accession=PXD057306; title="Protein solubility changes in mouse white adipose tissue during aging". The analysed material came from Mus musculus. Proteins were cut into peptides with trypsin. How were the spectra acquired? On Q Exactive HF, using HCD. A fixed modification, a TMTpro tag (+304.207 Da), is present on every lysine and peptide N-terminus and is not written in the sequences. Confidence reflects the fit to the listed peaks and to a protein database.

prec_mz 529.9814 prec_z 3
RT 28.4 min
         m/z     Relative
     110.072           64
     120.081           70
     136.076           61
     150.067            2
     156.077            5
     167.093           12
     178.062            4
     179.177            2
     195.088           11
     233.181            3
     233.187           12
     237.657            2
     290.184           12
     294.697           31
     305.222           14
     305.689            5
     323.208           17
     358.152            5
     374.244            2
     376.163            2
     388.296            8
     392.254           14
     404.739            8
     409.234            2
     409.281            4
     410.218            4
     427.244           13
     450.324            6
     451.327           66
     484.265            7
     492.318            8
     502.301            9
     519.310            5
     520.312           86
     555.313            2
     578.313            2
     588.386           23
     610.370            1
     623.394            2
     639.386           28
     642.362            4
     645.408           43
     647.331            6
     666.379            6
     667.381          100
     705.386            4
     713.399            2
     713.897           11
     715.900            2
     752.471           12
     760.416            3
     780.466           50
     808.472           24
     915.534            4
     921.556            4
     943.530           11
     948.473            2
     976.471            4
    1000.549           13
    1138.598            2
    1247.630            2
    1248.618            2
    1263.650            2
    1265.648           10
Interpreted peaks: y1 451.327 | y2 588.386 | y2^2+ 294.697 | y3 645.408 | y3^2+ 323.208 | y4 808.472 | y4^2+ 404.739 | y5 921.556 | b1 392.254 | b2 520.312 | b3 667.381 | b4 780.466 | b5 943.530 | b6 1000.549 | b2-H2O 502.301 | a2 492.318 | a3 639.386 | a4 752.471 | a5 915.534 | int(GH-CO) 167.093 | int(GH) 195.088 | int(YGH) 358.152 | imm. H 110.072 | imm. F 120.081 | imm. Y 136.076
Possible identities:
#1 SQFLYGHK (prob. 90%)
Monoisotopic mass: 1586.9066 Da; Matched intensity: 81%; Cleavages seen: 7 of 7; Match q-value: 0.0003; Species: Mus musculus; Precursor neutral mass: 1586.922 Da